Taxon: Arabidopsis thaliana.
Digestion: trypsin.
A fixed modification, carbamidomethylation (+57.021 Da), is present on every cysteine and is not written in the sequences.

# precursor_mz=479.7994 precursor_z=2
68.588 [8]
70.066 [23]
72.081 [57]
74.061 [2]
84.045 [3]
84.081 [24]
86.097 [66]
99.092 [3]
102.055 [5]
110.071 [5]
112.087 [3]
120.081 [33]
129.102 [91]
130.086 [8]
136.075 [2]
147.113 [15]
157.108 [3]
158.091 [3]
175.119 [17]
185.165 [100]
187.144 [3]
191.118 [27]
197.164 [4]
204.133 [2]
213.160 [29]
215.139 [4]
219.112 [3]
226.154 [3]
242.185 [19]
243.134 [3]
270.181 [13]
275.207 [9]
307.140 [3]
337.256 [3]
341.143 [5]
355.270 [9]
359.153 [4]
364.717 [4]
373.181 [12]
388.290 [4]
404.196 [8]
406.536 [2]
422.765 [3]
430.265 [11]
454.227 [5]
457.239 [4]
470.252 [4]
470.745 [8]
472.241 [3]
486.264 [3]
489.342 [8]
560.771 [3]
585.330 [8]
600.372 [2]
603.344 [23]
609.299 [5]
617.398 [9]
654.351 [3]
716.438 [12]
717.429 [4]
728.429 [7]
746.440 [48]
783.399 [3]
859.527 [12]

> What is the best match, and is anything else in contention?
VIEQTLKK
Confidence: near certain, 99%

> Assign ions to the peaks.
72.081 (imm. V), 74.061 (imm. T), 84.045 (imm. E-H2O), 84.081 (imm. K-NH3), 86.097 (imm. L/I), 102.055 (imm. E), 129.102 (y1-H2O), 130.086 (y1-NH3), 147.113 (y1), 185.165 (a2), 187.144 (int TL-CO), 213.160 (b2), 215.139 (int TL), 242.185 (int LK), 243.134 (int IE), 275.207 (y2), 341.143 (int EQT-H2O), 359.153 (int EQT), 364.717 (y6-H2O 2+), 388.290 (y3), 430.265 (y7 2+), 472.241 (int IEQT), 489.342 (y4), 600.372 (y5-NH3), 617.398 (y5), 728.429 (y6-H2O), 746.440 (y6), 859.527 (y7)